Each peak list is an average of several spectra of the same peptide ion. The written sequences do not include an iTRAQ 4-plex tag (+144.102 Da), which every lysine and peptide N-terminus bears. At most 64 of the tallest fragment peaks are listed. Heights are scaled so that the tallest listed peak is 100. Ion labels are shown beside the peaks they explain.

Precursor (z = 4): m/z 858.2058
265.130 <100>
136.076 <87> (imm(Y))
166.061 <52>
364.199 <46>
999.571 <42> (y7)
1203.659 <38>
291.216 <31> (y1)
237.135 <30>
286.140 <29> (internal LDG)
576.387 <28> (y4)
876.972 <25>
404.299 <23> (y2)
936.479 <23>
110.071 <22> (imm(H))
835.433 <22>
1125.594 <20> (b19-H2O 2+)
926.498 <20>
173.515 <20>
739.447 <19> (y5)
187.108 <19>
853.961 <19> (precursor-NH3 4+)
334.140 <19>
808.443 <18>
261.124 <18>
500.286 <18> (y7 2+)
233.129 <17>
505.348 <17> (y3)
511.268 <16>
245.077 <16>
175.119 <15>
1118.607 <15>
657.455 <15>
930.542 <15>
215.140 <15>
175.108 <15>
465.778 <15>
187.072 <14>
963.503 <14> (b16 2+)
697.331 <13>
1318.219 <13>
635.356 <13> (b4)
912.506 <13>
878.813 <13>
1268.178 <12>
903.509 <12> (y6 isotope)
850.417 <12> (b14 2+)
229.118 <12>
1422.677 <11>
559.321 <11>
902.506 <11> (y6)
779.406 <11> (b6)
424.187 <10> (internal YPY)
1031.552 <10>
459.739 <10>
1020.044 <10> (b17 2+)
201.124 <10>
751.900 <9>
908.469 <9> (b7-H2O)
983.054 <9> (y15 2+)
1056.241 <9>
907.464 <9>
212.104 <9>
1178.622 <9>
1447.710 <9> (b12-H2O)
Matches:
1. VYLDGSFFGTSFPHILLQTYPYYATLK (very strong)
Modifications: only the fixed ones
Calculated mass: 3428.7940 Da
Explained intensity: 38%
Backbone bonds with an ion: 13 of 26

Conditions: The specimen is from Plasmodium falciparum. The spectra were recorded with HCD fragmentation.